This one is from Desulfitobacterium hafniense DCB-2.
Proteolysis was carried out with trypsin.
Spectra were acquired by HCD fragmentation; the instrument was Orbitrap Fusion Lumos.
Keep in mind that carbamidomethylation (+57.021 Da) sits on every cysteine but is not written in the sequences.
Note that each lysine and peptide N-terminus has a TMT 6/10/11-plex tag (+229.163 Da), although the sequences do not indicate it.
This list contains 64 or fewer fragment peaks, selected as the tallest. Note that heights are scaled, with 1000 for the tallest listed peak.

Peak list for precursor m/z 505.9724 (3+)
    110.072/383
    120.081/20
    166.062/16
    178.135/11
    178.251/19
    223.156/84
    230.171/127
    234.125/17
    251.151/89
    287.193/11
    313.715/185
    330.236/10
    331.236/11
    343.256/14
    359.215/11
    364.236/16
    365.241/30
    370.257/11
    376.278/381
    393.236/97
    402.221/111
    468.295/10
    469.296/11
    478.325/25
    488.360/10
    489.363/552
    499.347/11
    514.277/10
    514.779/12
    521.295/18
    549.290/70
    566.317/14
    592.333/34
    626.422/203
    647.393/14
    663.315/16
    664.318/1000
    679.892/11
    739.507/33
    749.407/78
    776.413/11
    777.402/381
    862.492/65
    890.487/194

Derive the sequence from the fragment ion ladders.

A neutral mass of 1514.895 Da follows from the precursor at m/z 505.9724 with charge 3+.

y ions in order from the C-terminus, measured from water plus a proton (19.018):
y1 376.278: +357.260 = K(+229.16)
y2 489.363: +113.085 = L/I
y3 626.422: +137.059 = H
y4 739.507: +113.085 = L/I
From the final y ion to the whole peptide (MH+): 776.40 = a gap (residues unknown)

b series, N-terminal residue first, counted from a proton (1.007):
b1 287.193: +286.186 = G with the terminal +229.16
b2 402.221: +115.028 = D
b3 549.290: +147.069 = F
b4 664.318: +115.028 = D
b5 777.402: +113.084 = L/I
b6 890.487: +113.085 = L/I
Interval from the last b ion to the full peptide (MH+ less H2O): 607.41 = a gap (residues unknown)

Match: GDFDLLHLK, calculated mass 1514.886 Da. Telling L from I takes more than these masses.

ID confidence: 0.99
Matched peaks: 664.32 [b4], 489.36 [y2], 110.07 [immonium H], 376.28 [y1], 777.40 [b5], 626.42 [y3], 890.49 [b6], 313.72 [y3²⁺], 230.17 [tag ion], 402.22 [b2], 251.15 [int(LH)], 223.16 [int(LH-CO)], 749.41 [a5], 549.29 [b3], 862.49 [a6], 739.51 [y4], 120.08 [immonium F], 521.30 [a3], 364.24 [int(LLH)], 514.78 [b7²⁺ M+1], 287.19 [b1], 370.26 [y4²⁺], 514.28 [b7²⁺]